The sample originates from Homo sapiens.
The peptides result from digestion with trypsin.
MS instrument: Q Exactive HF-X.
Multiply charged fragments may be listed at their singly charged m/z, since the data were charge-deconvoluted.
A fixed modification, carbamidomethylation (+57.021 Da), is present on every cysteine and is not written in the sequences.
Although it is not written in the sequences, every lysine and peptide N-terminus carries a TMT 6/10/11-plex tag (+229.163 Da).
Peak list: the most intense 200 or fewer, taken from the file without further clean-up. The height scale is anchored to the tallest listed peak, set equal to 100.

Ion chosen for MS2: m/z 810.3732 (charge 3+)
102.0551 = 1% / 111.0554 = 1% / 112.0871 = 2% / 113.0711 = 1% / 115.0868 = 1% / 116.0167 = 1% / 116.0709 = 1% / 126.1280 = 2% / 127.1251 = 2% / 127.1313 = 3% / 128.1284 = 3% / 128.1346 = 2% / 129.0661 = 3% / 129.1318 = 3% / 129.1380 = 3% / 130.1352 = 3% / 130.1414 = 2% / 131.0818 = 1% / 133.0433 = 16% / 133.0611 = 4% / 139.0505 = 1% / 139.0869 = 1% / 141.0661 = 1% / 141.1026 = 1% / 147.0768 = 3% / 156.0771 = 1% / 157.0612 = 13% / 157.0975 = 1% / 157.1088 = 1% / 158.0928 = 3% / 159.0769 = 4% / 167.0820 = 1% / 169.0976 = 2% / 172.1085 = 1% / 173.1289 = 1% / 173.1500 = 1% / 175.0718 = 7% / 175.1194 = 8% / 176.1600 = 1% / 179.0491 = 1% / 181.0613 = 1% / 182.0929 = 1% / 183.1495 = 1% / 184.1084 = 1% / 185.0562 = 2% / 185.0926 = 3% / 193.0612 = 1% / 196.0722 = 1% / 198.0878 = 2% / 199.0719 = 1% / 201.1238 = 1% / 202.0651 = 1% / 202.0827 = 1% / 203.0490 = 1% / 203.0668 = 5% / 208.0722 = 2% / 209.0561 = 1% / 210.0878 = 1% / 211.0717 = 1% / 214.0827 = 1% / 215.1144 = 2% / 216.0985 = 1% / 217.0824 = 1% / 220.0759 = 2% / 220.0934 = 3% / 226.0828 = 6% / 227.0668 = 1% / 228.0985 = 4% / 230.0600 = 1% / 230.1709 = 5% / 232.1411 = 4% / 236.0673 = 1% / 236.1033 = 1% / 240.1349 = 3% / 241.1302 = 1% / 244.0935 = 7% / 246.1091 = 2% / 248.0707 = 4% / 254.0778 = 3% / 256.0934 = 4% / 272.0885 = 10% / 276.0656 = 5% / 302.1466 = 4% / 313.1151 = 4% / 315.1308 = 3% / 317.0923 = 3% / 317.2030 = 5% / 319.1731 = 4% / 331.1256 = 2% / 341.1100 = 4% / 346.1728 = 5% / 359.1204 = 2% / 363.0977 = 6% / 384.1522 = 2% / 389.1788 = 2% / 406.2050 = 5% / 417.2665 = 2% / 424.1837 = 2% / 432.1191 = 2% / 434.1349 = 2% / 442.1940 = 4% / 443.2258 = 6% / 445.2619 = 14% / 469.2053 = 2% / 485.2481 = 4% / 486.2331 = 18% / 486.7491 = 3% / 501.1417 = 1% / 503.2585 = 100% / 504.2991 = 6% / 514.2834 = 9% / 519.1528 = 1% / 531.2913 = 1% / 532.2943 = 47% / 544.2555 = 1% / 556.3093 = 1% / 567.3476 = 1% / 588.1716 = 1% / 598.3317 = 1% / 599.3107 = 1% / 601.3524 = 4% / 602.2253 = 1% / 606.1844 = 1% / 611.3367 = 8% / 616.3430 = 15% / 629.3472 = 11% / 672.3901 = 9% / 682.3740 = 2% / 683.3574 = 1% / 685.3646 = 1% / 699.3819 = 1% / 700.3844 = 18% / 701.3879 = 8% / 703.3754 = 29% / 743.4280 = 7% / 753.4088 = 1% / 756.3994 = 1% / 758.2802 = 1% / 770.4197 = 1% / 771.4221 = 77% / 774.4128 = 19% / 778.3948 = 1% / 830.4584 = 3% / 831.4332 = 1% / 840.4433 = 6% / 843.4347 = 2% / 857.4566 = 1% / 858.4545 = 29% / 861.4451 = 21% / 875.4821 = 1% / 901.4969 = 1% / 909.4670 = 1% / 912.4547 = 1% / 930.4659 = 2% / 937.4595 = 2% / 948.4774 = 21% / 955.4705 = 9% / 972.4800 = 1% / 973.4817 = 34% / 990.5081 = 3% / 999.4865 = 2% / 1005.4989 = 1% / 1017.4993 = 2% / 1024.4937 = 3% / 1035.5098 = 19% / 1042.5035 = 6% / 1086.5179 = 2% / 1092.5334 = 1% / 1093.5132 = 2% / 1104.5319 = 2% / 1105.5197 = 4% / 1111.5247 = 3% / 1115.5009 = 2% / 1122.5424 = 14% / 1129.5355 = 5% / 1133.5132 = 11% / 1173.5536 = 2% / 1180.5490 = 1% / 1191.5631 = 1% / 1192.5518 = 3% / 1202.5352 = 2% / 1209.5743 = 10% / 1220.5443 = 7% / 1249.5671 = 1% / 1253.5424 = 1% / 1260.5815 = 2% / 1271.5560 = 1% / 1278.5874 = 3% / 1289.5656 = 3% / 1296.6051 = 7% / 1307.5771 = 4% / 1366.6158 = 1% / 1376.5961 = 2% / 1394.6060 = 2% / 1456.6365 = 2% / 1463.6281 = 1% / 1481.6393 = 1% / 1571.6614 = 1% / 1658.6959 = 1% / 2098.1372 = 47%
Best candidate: SQSPAASDCSSSSSSASLPSSGR
Estimated confidence: firm, 99%
Modified residues: only the fixed ones | Elemental formula: C91[13C]4H158N29[15N]O42S | Calculated mass: 2428.0975 Da | Mass error: +0.1 ppm | Intensity explained: 80% | Cleavages seen: 22 of 22 | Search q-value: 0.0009 | From protein: BAG family molecular chaperone regulator 3 (BAG3, O95817) | Protein's organism: Homo sapiens | Observed mass: 2428.098 Da | Stretches of unproven order: none
Fragment assignments: 175.1194 y(1) +R; 232.1411 y(2) +G; 319.1731 y(3) +S; 406.2050 y(4) +S; 503.2585 y(5) +P; 616.3430 y(6) +L; 703.3754 y(7) +S; 774.4128 y(8) +A; 861.4451 y(9) +S; 948.4774 y(10) +S; 1035.5098 y(11) +S; 1122.5424 y(12) +S; 1209.5743 y(13) +S; 1296.6051 y(14) +S; 1456.6365 y(15) +C; 1571.6614 y(16) +D; 1658.6959 y(17) +S; 317.2030 b(1) +S; 445.2619 b(2) +Q; 532.2943 b(3) +S; 629.3472 b(4) +P; 700.3844 b(5) +A; 771.4221 b(6) +A; 858.4545 b(7) +S; 973.4817 b(8) +D; 1133.5132 b(9) +C; 1220.5443 b(10) +S; 1307.5771 b(11) +S; 1394.6060 b(12) +S; 1481.6393 b(13) +S; 157.1088 y(1)-18; 158.0928 y(1)-17; 215.1144 y(2)-17; 302.1466 y(3)-17; 389.1788 y(4)-17; 485.2481 y(5)-18; 486.2331 y(5)-17; 598.3317 y(6)-18; 599.3107 y(6)-17; 685.3646 y(7)-18; 756.3994 y(8)-18; 843.4347 y(9)-18; 930.4659 y(10)-18; 1017.4993 y(11)-18; 1104.5319 y(12)-18; 1105.5197 y(12)-17; 1191.5631 y(13)-18; 1192.5518 y(13)-17; 1278.5874 y(14)-18; 514.2834 b(3)-18; 611.3367 b(4)-18; 682.3740 b(5)-18; 683.3574 b(5)-17; 753.4088 b(6)-18; 840.4433 b(7)-18; 955.4705 b(8)-18; 1115.5009 b(9)-18; 1202.5352 b(10)-18; 1289.5656 b(11)-18; 1376.5961 b(12)-18; 1463.6281 b(13)-18; 417.2665 a(2); 504.2991 a(3); 601.3524 a(4); 672.3901 a(5); 743.4280 a(6); 830.4584 a(7); 1366.6158 a(12); 131.0818 int AS-28; 141.0661 int AS-18; 141.1026 int PA-28; 147.0768 int SS-28; 157.0612 int SS-18; 157.0975 int SP-28; 159.0769 int AS; 167.0820 int SP-18; 169.0976 int PA; 173.1289 int SL-28; 175.0718 int SS; 185.0562 int SD-18; 185.0926 int SP; 198.0878 int QS-18; 201.1238 int SL; 203.0668 int SD; 216.0985 int QS; 220.0759 int CS-28; 228.0985 int SSA-18; 230.0600 int CS-18; 240.1349 int PAA; 246.1091 int SSA; 248.0707 int CS; 276.0656 int DC; 363.0977 int SDC; 434.1349 int ASDC; 442.1940 int PAASD; 602.2253 int PAASDC; 112.0871 imm R-17; 133.0433 imm C(cam); 230.1709 cleaved tag; 126.1280 reporter ion; 127.1251 reporter ion; 127.1313 reporter ion; 128.1284 reporter ion; 128.1346 reporter ion; 129.1318 reporter ion; 129.1380 reporter ion; 130.1352 reporter ion; 130.1414 reporter ion; 701.3879 b(5) iso1